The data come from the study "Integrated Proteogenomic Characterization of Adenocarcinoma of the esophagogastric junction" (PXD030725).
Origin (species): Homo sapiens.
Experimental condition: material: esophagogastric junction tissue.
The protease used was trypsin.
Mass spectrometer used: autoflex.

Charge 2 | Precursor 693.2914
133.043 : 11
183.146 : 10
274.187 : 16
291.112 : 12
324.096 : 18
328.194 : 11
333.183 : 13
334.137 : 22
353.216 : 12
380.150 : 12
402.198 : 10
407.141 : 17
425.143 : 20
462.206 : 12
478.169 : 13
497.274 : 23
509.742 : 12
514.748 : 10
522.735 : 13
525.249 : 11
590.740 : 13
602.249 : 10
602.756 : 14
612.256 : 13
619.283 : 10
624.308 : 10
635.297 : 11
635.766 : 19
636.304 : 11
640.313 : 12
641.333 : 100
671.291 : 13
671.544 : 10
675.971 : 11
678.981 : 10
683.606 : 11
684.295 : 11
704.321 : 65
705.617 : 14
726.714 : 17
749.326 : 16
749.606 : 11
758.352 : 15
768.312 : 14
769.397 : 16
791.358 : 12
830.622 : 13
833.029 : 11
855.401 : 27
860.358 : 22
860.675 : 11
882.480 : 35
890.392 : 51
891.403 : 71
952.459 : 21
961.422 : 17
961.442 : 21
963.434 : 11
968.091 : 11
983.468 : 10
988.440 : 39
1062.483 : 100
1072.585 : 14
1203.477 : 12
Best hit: YC(+57.02)TAWDEADVR
Confidence: very high
Modifications: carbamidomethylation on C2
Elemental formula: C59H84N16O21S
Error: -2.5 ppm
Matched intensity: 30%
Cleavages seen: 5 of 10
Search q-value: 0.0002
Protein: Glucose-6-phosphate exchanger SLC37A1 (SLC37A1, P57057)
Order not shown by the fragments: Y1-C2, D6-D9, V10-R11
Annotation:
133.043 : 11 (imm(C(cam)))
183.146 : 10 (?)
274.187 : 16 (y2)
291.112 : 12 (?)
324.096 : 18 (b2)
328.194 : 11 (?)
333.183 : 13 (?)
334.137 : 22 (?)
353.216 : 12 (?)
380.150 : 12 (?)
402.198 : 10 (?)
407.141 : 17 (b3-18)
425.143 : 20 (b3)
462.206 : 12 (?)
478.169 : 13 (b4-18)
497.274 : 23 (?)
509.742 : 12 (?)
514.748 : 10 (?)
522.735 : 13 (y9-18(2+))
525.249 : 11 (?)
590.740 : 13 (?)
602.249 : 10 (?)
602.756 : 14 (y10-18(2+))
612.256 : 13 (?)
619.283 : 10 (?)
624.308 : 10 (?)
635.297 : 11 (?)
635.766 : 19 (?)
636.304 : 11 (?)
640.313 : 12 (?)
641.333 : 100 (?)
671.291 : 13 (?)
671.544 : 10 (?)
675.971 : 11 (?)
678.981 : 10 (?)
683.606 : 11 (?)
684.295 : 11 (parent-18(2+))
704.321 : 65 (y6)
705.617 : 14 (?)
726.714 : 17 (?)
749.326 : 16 (?)
749.606 : 11 (?)
758.352 : 15 (?)
768.312 : 14 (?)
769.397 : 16 (?)
791.358 : 12 (?)
830.622 : 13 (?)
833.029 : 11 (?)
855.401 : 27 (?)
860.358 : 22 (?)
860.675 : 11 (?)
882.480 : 35 (?)
890.392 : 51 (y7)
891.403 : 71 (?)
952.459 : 21 (?)
961.422 : 17 (?)
961.442 : 21 (y8)
963.434 : 11 (?)
968.091 : 11 (?)
983.468 : 10 (?)
988.440 : 39 (?)
1062.483 : 100 (y9)
1072.585 : 14 (?)
1203.477 : 12 (?)